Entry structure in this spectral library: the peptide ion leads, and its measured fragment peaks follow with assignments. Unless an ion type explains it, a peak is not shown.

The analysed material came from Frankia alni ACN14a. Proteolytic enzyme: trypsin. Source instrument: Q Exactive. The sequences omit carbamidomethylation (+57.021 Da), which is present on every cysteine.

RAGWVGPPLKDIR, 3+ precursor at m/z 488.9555
```text
(112.087, 9) R-NH3 immonium
(158.092, 10) y1-NH3
(175.119, 74) y1
(288.203, 100) y2
(371.233, 8) y6^2+
(419.760, 15) y7^2+
(471.246, 29) b4
(531.325, 10) y4
(589.331, 19) b11^2+
(599.344, 17) a6
(627.336, 95) b6
(644.405, 10) y5
(741.461, 59) y6
(838.510, 9) y7
```
Match probability: 0.90

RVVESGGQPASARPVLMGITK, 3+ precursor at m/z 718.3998
```text
(197.128, 3) internal PV
(215.139, 3) internal IT
(230.152, 15) y2-H2O
(248.161, 56) y2
(343.189, 3) b7^2+
(418.270, 5) y4
(484.287, 3) b4
(549.305, 3) y5
(648.340, 15) b13^2+
(670.893, 10) y13^2+
(685.371, 9) b7
(712.398, 24) parent-H2O^3+
(712.723, 27) parent-NH3^3+
(746.413, 11) b15^2+
(785.435, 4) a8
(802.952, 18) b16^2+
(813.418, 29) b8
(858.525, 9) y8
(868.480, 13) b17^2+
(888.476, 8) b18-NH3^2+
(896.979, 100) b18^2+
(953.521, 74) b19^2+
(981.534, 10) b10
(990.049, 19) y20-H2O^2+
(995.552, 9) b20-NH3^2+
(1004.044, 32) b20^2+
(1340.796, 9) y13
```
Match probability: 0.99

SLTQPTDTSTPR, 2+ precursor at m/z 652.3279
```text
(101.072, 9) Q immonium
(173.129, 45) a2
(175.119, 22) y1
(201.124, 32) b2
(212.103, 5) internal TQ-H2O
(230.113, 24) internal TQ
(272.170, 5) y2
(284.160, 10) b3-H2O
(302.172, 3) b3
(412.218, 4) b4-H2O
(437.717, 14) y8^2+
(493.240, 3) y9-NH3^2+
(561.297, 15) y5
(676.323, 3) y6
(777.370, 5) y7
(856.419, 3) y8-H2O
(857.403, 3) y8-NH3
(874.429, 100) y8
(985.457, 3) y9-NH3
(1002.485, 4) y9
(1103.529, 5) y10
```
Match probability: 0.99

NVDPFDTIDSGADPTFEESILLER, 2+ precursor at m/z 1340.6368
```text
(186.124, 8) a2
(197.092, 2) b2-NH3
(213.087, 3) internal DP
(214.118, 9) b2
(217.133, 6) internal PF-CO
(245.128, 5) internal PF
(304.161, 9) y2
(312.118, 2) b3-NH3
(329.145, 8) b3
(360.155, 32) internal DPF
(417.246, 12) y3
(426.198, 3) b4
(461.203, 12) internal PFDT
(475.181, 12) internal DPFD
(530.330, 17) y4
(574.287, 5) internal PFDTI
(643.415, 4) y5
(688.296, 3) b6
(689.314, 18) internal PFDTID
(730.446, 12) y6
(771.331, 5) b7-H2O
(772.322, 3) b7-NH3
(789.340, 9) b7
(859.491, 10) y7
(884.415, 5) b8-H2O
(902.426, 7) b8
(988.533, 11) y8
(1167.570, 3) y21-H2O^2+
(1176.576, 4) y21^2+
(1236.648, 3) y10
(1315.690, 4) y11-H2O
(1333.700, 100) y11
(1448.728, 21) y12
(1519.766, 9) y13
(1576.788, 21) y14
(1663.818, 23) y15
(1760.846, 3) y16-H2O
(1778.852, 33) y16
(1891.942, 10) y17
(1992.979, 7) y18
(2108.004, 5) y19
(2352.132, 2) y21
```
Match probability: 0.99